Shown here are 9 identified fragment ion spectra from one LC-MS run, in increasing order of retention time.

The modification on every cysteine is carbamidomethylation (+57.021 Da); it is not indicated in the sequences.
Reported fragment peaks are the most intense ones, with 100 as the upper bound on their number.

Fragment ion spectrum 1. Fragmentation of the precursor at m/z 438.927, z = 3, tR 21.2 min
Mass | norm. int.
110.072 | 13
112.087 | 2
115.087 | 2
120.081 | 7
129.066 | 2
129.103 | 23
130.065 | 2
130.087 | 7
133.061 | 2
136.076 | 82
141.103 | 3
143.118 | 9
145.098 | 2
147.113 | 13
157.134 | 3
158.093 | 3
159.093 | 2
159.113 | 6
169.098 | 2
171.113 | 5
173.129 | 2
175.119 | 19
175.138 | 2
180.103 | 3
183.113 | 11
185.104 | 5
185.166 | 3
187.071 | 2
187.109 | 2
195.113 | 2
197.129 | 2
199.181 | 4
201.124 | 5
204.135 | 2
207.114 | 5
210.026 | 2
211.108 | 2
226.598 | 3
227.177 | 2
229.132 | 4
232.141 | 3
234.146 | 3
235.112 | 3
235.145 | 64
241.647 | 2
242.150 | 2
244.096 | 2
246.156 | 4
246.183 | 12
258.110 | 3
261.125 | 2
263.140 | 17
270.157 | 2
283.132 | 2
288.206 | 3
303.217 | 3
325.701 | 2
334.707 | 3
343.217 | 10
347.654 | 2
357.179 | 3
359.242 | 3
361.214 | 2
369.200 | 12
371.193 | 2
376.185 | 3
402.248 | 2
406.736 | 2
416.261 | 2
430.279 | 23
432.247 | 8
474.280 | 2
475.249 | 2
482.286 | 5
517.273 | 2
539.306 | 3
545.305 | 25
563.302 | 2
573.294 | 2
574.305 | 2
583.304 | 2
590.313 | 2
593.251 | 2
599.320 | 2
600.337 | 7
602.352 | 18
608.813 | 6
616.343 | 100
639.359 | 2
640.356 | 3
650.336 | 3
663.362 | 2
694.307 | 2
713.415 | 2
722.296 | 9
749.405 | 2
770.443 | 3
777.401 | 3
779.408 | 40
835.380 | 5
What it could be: {"KKVDEIGLADVK": "90%"}
Annotated peaks:
- 129.103: b2(2+)
- 602.352: y6
- 147.113: y1
- 246.183: y2
- 432.247: y4
- 600.337: b5
- 130.087: y1-17
- 770.443: b7
- 713.415: b6
Further peaks fit a co-eluting peptide: FRECELIHGR/3 at m/z 439.56, with y1 175.119, y2 232.141, y3 369.200, y4 482.286, b4 593.251, b5 722.296, b6 835.380

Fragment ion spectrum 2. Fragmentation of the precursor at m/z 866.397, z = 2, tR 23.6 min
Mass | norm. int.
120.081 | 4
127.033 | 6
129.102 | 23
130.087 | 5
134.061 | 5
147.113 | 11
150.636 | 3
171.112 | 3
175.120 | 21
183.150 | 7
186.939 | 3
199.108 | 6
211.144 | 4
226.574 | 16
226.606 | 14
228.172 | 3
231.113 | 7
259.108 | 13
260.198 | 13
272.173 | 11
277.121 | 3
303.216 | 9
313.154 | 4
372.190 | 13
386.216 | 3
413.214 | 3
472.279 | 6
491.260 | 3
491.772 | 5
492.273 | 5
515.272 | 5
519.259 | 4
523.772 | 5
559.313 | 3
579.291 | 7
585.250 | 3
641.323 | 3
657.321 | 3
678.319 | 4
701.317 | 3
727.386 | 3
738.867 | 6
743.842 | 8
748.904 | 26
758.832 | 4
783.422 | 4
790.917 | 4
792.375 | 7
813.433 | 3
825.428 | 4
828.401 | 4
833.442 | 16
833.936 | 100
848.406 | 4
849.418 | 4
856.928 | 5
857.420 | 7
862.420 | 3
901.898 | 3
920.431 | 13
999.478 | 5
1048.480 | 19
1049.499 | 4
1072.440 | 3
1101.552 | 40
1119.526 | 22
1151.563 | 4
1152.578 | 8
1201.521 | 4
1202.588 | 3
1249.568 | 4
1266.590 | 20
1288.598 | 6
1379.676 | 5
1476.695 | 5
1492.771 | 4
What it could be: {"TPNMSAMHSDTSPDLK": "90%"}
Annotated peaks:
- 129.102: y1-18
- 260.198: y2
- 147.113: y1
- 199.108: b2
- 472.279: y4
- 1288.598: y12
- 130.087: y1-17
- 999.478: y9
- 758.832: y14-17(2+)
- 313.154: b3
- 171.112: a2
- 559.313: y5
- 862.420: y8
- 701.317: y13-18(2+)

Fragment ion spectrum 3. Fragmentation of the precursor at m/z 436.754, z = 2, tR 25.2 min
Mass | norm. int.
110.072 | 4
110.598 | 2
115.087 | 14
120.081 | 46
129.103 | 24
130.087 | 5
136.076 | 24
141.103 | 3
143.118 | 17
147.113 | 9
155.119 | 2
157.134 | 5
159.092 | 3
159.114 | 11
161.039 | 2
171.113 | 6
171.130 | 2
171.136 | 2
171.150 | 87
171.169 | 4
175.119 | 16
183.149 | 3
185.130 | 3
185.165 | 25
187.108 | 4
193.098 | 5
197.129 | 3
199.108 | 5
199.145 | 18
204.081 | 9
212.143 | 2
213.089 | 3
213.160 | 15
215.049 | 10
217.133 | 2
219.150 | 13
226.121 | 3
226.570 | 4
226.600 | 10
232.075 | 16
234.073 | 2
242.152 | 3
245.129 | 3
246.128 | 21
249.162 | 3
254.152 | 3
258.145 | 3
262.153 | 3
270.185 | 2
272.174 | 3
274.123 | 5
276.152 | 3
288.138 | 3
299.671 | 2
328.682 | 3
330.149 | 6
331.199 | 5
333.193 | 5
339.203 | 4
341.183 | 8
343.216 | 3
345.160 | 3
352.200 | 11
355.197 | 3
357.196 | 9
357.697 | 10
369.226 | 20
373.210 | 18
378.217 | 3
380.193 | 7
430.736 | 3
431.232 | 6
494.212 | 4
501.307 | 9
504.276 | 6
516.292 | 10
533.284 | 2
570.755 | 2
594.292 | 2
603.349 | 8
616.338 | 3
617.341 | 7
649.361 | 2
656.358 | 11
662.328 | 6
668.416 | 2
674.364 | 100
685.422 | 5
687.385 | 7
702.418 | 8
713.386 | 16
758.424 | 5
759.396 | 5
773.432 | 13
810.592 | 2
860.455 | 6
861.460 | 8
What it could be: {"VVGTFPPR": "99%"}
Annotated peaks:
- 674.364: y6
- 171.150: a2
- 120.081: F immonium
- 369.226: y3
- 199.145: b2
- 175.119: y1
- 773.432: y7
- 656.358: y6-18
- 352.200: y3-17
- 516.292: y4
- 617.341: y5
- 339.203: b4-18
- 328.682: y6-18(2+)
- 378.217: y7-18(2+)
- 272.174: y2
- 258.145: int. VGT
- 245.129: int. FP
- 217.133: int. FP-28
Further peaks fit a co-eluting peptide: ACIVFPDKPEK/3 at m/z 435.23, with y1 147.113, b2 232.075, b3 345.160, y3 373.210, y4 501.307, y6 713.386, y7 860.455

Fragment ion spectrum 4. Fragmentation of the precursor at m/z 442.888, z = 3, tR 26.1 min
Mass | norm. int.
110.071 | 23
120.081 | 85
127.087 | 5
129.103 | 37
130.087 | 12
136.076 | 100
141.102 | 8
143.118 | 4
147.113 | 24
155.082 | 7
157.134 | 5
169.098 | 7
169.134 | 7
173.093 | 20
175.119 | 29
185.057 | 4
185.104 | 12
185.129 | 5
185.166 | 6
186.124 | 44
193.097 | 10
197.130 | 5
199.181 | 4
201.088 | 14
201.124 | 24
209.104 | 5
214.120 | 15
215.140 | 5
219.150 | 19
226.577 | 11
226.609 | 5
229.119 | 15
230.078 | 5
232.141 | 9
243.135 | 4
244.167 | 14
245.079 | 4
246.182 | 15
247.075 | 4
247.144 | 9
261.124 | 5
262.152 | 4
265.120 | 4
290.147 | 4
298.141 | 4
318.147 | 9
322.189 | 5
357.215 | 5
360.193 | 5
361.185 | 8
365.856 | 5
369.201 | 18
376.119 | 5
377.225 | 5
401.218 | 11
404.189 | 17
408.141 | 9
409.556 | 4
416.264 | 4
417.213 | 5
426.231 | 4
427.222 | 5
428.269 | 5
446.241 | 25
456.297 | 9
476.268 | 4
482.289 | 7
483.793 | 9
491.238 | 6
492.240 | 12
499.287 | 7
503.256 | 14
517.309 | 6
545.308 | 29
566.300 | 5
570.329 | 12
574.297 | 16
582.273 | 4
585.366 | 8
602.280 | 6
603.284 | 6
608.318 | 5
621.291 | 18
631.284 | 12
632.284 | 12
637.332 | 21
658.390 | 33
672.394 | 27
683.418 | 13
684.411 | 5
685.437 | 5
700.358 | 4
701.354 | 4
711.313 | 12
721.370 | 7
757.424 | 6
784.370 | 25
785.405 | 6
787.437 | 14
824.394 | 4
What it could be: {"LAHMEELVNDR": "90%"}
Annotated peaks:
- 175.119: y1
- 110.071: H immonium
- 404.189: y3
- 503.256: y4
- 711.313: b6
- 185.129: b2
- 322.189: b3
- 157.134: a2
- 824.394: b7
- 582.273: b5
- 290.147: y2
Further peaks fit a co-eluting peptide: AHGGVSVFGGVGER/3 at m/z 443.56, with b2 209.104, y3 361.185, y6 574.297, b7 608.318, y7 721.370

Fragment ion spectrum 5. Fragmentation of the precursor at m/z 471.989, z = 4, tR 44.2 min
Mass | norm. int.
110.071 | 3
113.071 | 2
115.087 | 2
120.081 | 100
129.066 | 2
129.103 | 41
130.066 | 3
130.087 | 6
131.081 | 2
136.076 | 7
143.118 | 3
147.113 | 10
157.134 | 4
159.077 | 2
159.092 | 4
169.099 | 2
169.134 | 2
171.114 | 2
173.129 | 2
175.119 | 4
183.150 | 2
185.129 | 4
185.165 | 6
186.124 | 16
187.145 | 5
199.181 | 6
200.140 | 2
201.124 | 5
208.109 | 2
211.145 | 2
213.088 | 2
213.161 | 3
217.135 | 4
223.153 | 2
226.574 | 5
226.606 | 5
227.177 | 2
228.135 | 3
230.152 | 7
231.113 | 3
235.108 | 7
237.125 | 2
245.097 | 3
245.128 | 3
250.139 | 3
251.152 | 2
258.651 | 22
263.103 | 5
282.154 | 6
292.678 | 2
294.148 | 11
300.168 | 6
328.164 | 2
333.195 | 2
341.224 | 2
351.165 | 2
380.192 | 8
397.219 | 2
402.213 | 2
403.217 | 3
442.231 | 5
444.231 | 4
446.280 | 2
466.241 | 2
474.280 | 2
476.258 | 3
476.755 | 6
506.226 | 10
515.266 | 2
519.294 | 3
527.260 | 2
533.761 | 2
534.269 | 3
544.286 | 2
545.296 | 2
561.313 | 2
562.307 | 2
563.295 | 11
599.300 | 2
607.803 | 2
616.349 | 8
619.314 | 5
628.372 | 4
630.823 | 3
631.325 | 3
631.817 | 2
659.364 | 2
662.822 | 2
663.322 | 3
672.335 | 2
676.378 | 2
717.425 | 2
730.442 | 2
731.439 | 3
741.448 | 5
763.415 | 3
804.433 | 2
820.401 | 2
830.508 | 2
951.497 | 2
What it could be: {"GKNPFQFDFGKLPDM(+15.99)K": "99%"}
Annotated peaks:
- 120.081: F immonium
- 129.103: y1-18
- 186.124: b2
- 294.148: y2
- 506.226: y4
- 147.113: y1
- 380.192: b4-17
- 230.152: y2-64
- 282.154: b3-18
- 300.168: b3
- 130.087: y1-17
- 442.231: y4-64
- 619.314: y5
- 663.322: y11-17(2+)+i
- 476.258: y8(2+)
- 397.219: b4
- 328.164: b6-17(2+)
- 804.433: y7
- 333.195: int. FGK
- 662.822: y11-17(2+)
- 544.286: b5
- 169.099: b2-17
- 533.761: y9(2+)
- 527.260: b5-17
- 672.335: b6
- 951.497: y8

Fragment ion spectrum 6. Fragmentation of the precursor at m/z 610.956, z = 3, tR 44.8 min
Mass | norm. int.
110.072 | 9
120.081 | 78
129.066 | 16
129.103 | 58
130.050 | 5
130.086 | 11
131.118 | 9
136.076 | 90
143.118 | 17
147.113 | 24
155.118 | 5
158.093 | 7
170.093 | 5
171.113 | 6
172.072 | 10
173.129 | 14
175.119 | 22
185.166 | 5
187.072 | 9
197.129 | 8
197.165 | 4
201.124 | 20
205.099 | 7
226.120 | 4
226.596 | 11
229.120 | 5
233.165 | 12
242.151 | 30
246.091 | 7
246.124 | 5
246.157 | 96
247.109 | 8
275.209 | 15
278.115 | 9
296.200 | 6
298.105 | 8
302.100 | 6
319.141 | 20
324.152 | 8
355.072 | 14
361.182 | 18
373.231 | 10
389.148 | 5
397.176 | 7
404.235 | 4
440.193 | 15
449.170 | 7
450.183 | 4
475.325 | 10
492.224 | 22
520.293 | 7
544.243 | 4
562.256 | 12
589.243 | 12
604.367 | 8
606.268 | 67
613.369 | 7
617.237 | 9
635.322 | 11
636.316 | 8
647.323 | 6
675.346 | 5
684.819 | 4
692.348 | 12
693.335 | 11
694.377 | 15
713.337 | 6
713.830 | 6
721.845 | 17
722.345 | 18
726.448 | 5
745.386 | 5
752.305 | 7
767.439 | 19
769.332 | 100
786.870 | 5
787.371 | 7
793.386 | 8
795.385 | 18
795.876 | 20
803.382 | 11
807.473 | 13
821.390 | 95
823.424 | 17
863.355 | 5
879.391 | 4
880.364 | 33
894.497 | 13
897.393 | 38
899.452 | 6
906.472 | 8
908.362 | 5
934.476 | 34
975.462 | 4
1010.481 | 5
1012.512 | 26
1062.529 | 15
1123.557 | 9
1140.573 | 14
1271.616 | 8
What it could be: {"KMLFDGEIQYNMDAR": "99%"}
Annotated peaks:
- 769.332: y6
- 246.157: y2
- 821.390: b7
- 136.076: Y immonium
- 120.081: F immonium
- 606.268: y5
- 897.393: y7
- 934.476: b8
- 880.364: y7-17
- 175.119: y1
- 492.224: y4
- 361.182: y3
- 440.193: y7-18(2+)
- 1062.529: b9
- 692.348: b6
- 589.243: y5-17
- 635.322: b5
- 803.382: b7-18
- 373.231: b3
- 278.115: int. YN
- 187.072: int. GE
- 906.472: a8
- 520.293: b4
- 246.091: int. NM
- 752.305: y6-17
- 449.170: int. FDGE
- 158.093: y1-17
- 302.100: int. DGE
- 1010.481: y8
- 879.391: y7-18
Further peaks fit a co-eluting peptide: AGIFGNMQNMYETVKK/3 at m/z 610.97, with b2 129.066, y1 147.113, b3 242.151, y2 275.209, y4 475.325, y5 604.367, y8 1012.512, y9 1140.573, y10 1271.616

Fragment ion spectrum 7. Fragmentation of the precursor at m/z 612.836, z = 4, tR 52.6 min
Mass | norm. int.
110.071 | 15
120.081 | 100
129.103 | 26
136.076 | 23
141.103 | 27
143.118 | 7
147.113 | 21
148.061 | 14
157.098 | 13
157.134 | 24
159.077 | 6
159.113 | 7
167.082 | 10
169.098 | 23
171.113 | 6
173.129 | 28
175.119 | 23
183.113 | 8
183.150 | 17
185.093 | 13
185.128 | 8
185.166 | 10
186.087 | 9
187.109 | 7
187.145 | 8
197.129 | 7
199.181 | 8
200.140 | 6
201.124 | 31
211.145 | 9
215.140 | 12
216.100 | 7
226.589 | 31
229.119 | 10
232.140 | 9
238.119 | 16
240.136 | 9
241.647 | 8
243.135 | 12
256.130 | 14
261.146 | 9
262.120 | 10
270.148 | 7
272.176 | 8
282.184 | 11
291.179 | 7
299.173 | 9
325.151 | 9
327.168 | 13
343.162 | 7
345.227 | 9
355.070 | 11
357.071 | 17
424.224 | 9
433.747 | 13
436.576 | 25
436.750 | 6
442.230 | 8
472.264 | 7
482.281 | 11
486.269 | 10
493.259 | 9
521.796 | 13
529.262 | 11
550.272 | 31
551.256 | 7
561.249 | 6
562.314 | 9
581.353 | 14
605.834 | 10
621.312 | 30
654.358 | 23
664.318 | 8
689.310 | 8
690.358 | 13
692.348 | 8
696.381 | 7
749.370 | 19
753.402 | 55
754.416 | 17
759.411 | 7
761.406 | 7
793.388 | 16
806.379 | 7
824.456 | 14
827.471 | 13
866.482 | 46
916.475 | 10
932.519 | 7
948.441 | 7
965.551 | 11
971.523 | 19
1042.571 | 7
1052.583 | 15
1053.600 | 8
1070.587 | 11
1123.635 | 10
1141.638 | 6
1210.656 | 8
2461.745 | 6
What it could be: {"APIVDKEAFVAPSASVIGDVHIGR": "99%"}
Annotated peaks:
- 120.081: F immonium
- 753.402: b7
- 866.482: y8
- 141.103: a2
- 436.576: y13(3+)
- 175.119: y1
- 169.098: b2
- 654.358: y13(2+)
- 971.523: b9
- 183.150: int. PI-28
- 238.119: int. APS-18
- 110.071: H immonium
- 1052.583: y10
- 581.353: y5
- 824.456: b8
- 256.130: int. APS
- 185.093: int. PS
- 690.358: b14-17(2+)
- 327.168: int. APSA
- 157.098: int. PS-28
- 433.747: y8(2+)
- 282.184: b3
- 482.281: y4
- 965.551: y9
- 1070.587: b10
- 486.269: b9(2+)
- 605.834: y12(2+)
- 1123.635: y11
- 167.082: int. PS-18
- 345.227: y3
- 211.145: int. PI
- 232.140: y2
- 562.314: y11(2+)
- 442.230: int. PSASV
- 1210.656: y12
- 241.647: y4(2+)
- 187.109: int. SV
- 343.162: int. PSAS
- 696.381: y6
- 143.118: int. VA-28
- 291.179: y5(2+)
- 159.113: int. SV-28
- 159.077: int. SA
- 171.113: int. VA
- 1141.638: b11

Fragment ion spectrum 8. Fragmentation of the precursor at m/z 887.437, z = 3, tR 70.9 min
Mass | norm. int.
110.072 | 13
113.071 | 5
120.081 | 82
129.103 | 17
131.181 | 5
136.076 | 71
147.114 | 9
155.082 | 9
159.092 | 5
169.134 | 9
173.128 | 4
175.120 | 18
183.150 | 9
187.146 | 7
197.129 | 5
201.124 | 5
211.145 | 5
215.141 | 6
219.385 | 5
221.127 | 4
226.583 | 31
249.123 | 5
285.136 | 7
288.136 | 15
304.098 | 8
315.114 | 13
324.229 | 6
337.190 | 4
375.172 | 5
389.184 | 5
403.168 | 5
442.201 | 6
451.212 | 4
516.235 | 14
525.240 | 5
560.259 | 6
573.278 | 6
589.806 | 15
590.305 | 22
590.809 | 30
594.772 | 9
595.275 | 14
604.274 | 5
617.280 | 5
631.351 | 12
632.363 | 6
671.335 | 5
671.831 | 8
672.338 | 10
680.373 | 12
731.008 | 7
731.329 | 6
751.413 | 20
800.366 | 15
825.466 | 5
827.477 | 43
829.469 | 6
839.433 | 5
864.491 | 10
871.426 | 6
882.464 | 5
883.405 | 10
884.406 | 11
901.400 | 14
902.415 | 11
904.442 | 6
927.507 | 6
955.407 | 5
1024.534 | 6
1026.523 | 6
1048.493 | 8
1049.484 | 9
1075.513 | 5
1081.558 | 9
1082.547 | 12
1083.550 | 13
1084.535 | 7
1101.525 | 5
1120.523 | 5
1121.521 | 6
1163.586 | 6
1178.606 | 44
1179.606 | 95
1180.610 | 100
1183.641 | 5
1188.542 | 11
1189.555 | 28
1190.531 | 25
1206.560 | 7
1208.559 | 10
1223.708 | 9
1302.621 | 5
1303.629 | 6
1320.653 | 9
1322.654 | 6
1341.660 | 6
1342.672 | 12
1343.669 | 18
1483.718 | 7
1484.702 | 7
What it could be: {"FHEETGVTFASLYPGCIASTGLFR": "99%"}
Annotated peaks:
- 120.081: F immonium
- 136.076: Y immonium
- 1178.606: y11
- 751.413: y7
- 175.120: y1
- 800.366: b7
- 589.806: y11(2+)
- 901.400: b8
- 110.072: H immonium
- 315.114: int. PGC
- 680.373: y6
- 1188.542: b11-18
- 864.491: y8
- 883.405: b8-18
- 594.772: b11-18(2+)
- 1081.558: y10
- 1048.493: b9
- 285.136: b2
- 1206.560: b11
- 1341.660: y12
- 560.259: b10(2+)
- 442.201: b8-18(2+)
- 871.426: y16-18(2+)
- 1024.534: y9
- 1101.525: b10-18
- 671.335: y12(2+)
- 451.212: b8(2+)

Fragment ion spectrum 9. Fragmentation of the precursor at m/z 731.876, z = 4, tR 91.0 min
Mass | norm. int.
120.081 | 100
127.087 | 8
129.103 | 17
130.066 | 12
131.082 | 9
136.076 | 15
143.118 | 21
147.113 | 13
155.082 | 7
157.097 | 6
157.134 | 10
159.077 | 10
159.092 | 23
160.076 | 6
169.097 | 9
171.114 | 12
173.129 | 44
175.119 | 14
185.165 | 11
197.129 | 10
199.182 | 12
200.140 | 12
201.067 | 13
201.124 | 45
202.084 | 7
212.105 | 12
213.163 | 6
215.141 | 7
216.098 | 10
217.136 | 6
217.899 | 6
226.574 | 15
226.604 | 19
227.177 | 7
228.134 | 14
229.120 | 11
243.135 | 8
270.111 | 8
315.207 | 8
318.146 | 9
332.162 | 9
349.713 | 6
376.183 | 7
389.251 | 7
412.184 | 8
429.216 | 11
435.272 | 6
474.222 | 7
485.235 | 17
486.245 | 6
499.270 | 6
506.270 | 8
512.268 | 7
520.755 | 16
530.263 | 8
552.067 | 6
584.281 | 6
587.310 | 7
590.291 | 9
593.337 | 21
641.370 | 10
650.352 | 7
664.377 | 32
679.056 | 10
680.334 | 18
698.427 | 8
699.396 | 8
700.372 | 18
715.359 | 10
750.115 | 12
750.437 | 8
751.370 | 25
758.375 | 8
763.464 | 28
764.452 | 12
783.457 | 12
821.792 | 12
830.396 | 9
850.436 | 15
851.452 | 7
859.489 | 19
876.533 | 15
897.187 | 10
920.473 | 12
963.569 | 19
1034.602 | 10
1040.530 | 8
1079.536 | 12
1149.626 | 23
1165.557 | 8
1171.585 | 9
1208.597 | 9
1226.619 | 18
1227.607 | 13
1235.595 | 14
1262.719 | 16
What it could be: {"SAGIQSDVAASALVGASNVFGTAVASSLMDK": "90%"}
Annotated peaks:
- 120.081: F immonium
- 751.370: y7
- 1226.619: y12
- 680.334: y6
- 129.103: y1-18
- 850.436: y8
- 228.134: int. VGA
- 147.113: y1
- 1079.536: y11
- 159.077: b2
- 216.098: b3
- 131.082: a2
- 1171.585: b13
- 332.162: int. SLM
- 1208.597: y12-18
- 506.270: y4
- 758.375: b8
- 376.183: y7(2+)
Further peaks fit a co-eluting peptide: TVIDASLVAGFTIR/2 at m/z 731.92, with y1 175.119, b2 201.124, y3 389.251, y6 664.377, y8 876.533, y9 963.569, y10 1034.602, y11 1149.626, y12 1262.719

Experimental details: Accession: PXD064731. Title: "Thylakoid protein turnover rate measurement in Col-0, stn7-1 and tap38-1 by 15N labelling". This one is from Arabidopsis thaliana. The study asks how state transitions affect thylakoid protein turnover in Arabidopsis. In vivo 15N labelling was used to measure turnover rates in wild type Col-0 and in stn7-1 and tap38-1 knockout mutants, which are locked in State I and State II respectively. Only two wild-type runs, at labelling time points T0 and T1, are present here. The sample: strain: Col-0; genotype: wild type; treatment: 15N metabolic labelling. Digest: trypsin. Peptides were fragmented with HCD and the spectra were recorded on Orbitrap Exploris 240.